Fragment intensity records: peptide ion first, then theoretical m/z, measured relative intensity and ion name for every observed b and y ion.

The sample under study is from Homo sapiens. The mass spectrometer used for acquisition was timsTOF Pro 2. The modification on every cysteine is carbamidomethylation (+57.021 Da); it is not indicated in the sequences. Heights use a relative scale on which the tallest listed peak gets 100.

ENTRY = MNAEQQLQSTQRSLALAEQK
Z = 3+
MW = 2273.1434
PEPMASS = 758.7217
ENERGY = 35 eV
1015.037 100.0% y18²⁺
404.214 96.4% y3
914.997 86.2% y16²⁺
979.519 86.2% y17²⁺
708.338 74.3% b12²⁺
786.939 66.5% y14²⁺
730.397 64.6% y13²⁺
1072.059 64.6% y19²⁺
622.852 59.3% y11²⁺
475.251 56.9% y4
317.128 56.3% b3
666.367 55.7% y12²⁺
275.171 50.9% y2
843.915 48.5% b15²⁺
659.372 44.3% y6
588.335 42.5% y5
850.968 40.1% y15²⁺
859.488 38.9% y8
246.091 34.7% b2
702.288 34.7% b6
943.430 32.3% b8
815.372 31.7% b7
446.170 27.5% b4
574.229 20.4% b5

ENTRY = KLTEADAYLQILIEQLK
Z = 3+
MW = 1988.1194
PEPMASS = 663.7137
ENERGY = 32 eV
892.441 100.0% b8
503.266 97.4% b9²⁺
567.295 82.6% b10²⁺
623.838 82.6% b11²⁺
630.382 63.2% y5
517.298 61.3% y4
743.466 59.4% y6
1133.584 49.7% b10
388.255 48.4% y3
856.550 45.2% y7
984.609 41.9% y8
1005.525 41.9% b9
658.341 36.8% b6
1246.668 25.2% b11
729.378 21.9% b7

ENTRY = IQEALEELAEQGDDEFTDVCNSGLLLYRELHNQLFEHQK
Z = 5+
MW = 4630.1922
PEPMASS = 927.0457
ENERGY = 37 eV
684.356 100.0% b6
926.483 95.3% b8
801.425 92.1% y6
442.230 83.4% b4
929.484 82.7% y7
555.314 80.3% b5
813.399 78.7% b7
1043.527 77.1% y8
984.526 67.7% y15²⁺
997.520 59.8% b9

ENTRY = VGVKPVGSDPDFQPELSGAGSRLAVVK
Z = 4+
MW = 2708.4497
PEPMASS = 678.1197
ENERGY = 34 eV
692.401 100.0% y14²⁺
526.275 83.1% b11²⁺
643.875 77.6% y13²⁺
579.354 67.9% y12²⁺
420.235 60.4% b9²⁺
839.462 58.6% b9
580.382 56.5% b6
468.761 55.7% b10²⁺
756.431 53.2% y15²⁺
829.965 51.5% y16²⁺
1051.542 51.5% b11
663.838 45.6% b13²⁺
345.250 43.9% y3
479.296 43.0% y10²⁺
936.515 43.0% b10
522.812 41.8% y11²⁺
724.435 38.8% b8
246.181 38.4% y2
829.525 38.0% y8
599.809 34.2% b12²⁺
384.261 33.8% b4
416.287 32.5% y4
1198.610 32.1% b12
936.005 28.3% y18²⁺
481.313 25.3% b5
957.584 23.6% y10
1044.616 23.2% y11
1163.605 22.8% y23²⁺
1326.669 21.5% b13
1383.795 20.3% y14
900.562 17.3% y9
1286.743 14.8% y13
637.403 11.4% b7
1157.700 10.5% y12
772.504 9.3% y7

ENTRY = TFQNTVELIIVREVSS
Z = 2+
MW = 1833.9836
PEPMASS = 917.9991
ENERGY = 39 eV
933.468 100.0% b8
789.446 90.9% y7
421.193 75.1% y4
577.294 65.1% y5
676.362 63.6% y6
691.341 57.4% b6
1344.773 54.5% y12
592.273 50.7% b5
1015.615 49.3% y9
1458.816 43.5% y13
249.123 39.7% b2
1144.657 35.4% y10
377.182 34.0% b3
902.531 33.0% y8
1586.875 32.1% y14
1243.726 30.6% y11
1543.848 30.6% b13
1159.636 29.7% b10
1414.805 28.2% b12
491.225 26.8% b4
1046.552 23.9% b9
820.384 20.1% b7
1258.704 15.8% b11

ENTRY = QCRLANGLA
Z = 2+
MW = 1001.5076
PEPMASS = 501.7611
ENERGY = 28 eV
800.383 100.0% b7
913.467 69.3% b8
629.319 68.0% b5
558.282 60.1% b4
445.198 52.3% b3
874.456 33.3% y8
743.362 18.3% b6

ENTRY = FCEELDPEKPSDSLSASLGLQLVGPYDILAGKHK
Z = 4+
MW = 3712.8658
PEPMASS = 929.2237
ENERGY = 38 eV
769.938 100.0% y14²⁺
566.192 99.2% b4
571.322 97.7% y10²⁺
867.880 93.0% b15²⁺
308.106 86.7% b2
955.049 86.7% y18²⁺
1152.539 81.2% b21²⁺
854.991 79.7% y16²⁺
649.367 71.9% y12²⁺
794.303 69.5% b6
1090.625 64.8% y21²⁺
1258.615 53.9% b23²⁺
1034.083 50.8% y20²⁺
705.909 46.1% y13²⁺
903.399 14.8% b16²⁺

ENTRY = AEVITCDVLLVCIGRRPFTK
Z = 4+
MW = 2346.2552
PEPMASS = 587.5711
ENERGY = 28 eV
673.890 100.0% y11²⁺
730.432 85.7% y12²⁺
968.019 43.5% y16²⁺
917.495 38.8% y15²⁺
837.480 38.4% y14²⁺
779.966 28.8% y13²⁺
300.155 27.5% b3
1024.561 24.1% y17²⁺
789.345 21.1% b7
888.413 19.8% b8
674.318 18.6% b6
567.814 17.5% y9²⁺
514.287 16.0% b5
617.348 14.3% y10²⁺
413.239 11.7% b4

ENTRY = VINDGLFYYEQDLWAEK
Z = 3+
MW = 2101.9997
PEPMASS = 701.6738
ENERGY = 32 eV
347.193 100.0% y3
761.383 65.9% y6
381.195 54.0% y6²⁺
945.931 43.5% y15²⁺
746.343 42.7% y11²⁺
889.441 42.7% y7
612.335 40.8% b6
922.467 39.7% b8
1018.484 37.5% y8
759.404 36.3% b7
213.160 34.8% b2
499.251 31.1% b5
445.224 30.7% y7²⁺
533.272 28.5% y4
1085.530 28.5% b9
1181.547 28.5% y9
672.809 27.3% y10²⁺
888.909 26.2% y14²⁺
442.230 24.3% b4
327.203 23.6% b3
646.356 21.4% y5
276.155 17.6% y2
1344.611 12.7% y10

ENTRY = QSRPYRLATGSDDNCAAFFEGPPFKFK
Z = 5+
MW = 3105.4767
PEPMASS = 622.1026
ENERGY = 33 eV
666.836 100.0% b12²⁺
657.848 85.5% y11²⁺
773.382 77.7% y13²⁺
410.739 73.5% y7²⁺
666.397 73.5% y5
382.229 72.9% y6²⁺
949.514 68.7% y8
724.350 68.1% b13²⁺
820.472 68.1% y7
781.371 63.2% b14²⁺
932.424 56.6% b17²⁺
609.323 54.8% b11²⁺
763.450 54.8% y6
622.329 52.4% y10²⁺
1243.651 50.0% y10
693.366 42.2% y12²⁺
548.795 37.4% y9²⁺
1096.583 31.9% y9
475.261 24.7% y8²⁺
1314.688 21.7% y11

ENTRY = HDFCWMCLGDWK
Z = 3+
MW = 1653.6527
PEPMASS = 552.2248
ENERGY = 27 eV
253.093 100.0% b2
505.241 82.4% y4
439.160 72.6% b6²⁺
909.396 72.6% y7
448.219 61.3% y3
746.271 52.8% b5
560.192 43.0% b4
400.162 39.4% b3
778.355 35.9% y6
333.192 18.3% y2

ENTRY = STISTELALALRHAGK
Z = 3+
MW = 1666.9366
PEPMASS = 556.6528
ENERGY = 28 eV
683.894 100.0% y13²⁺
740.436 61.6% y14²⁺
589.854 25.9% y11²⁺
640.378 24.8% y12²⁺
468.791 18.8% y9²⁺
525.333 18.1% y10²⁺
681.415 17.2% y6
790.960 17.1% y15²⁺
865.537 15.8% y8
389.203 15.5% b4
433.272 13.5% y8²⁺
568.331 12.4% y5
936.574 12.3% y9
752.453 12.0% y7
275.171 11.4% y3
761.423 10.7% b15²⁺
697.394 10.5% b13²⁺
1049.658 9.8% y10
619.293 9.4% b6
916.499 8.1% b9
412.230 5.4% y4

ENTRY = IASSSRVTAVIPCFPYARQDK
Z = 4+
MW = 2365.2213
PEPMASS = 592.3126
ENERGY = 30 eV
641.306 100.0% y10²⁺
972.547 53.0% b10
439.230 34.6% y7²⁺
697.848 31.8% y11²⁺
512.764 27.1% y8²⁺
877.453 26.6% y7
486.777 25.3% b10²⁺
780.400 22.7% y6
617.337 21.7% y5
701.394 21.4% b7
390.198 20.7% y3
1184.552 19.6% y9
1281.604 18.1% y10
546.299 17.3% y4
747.382 15.2% y12²⁺
1085.631 14.5% b11
1024.521 13.4% y8
873.479 12.9% b9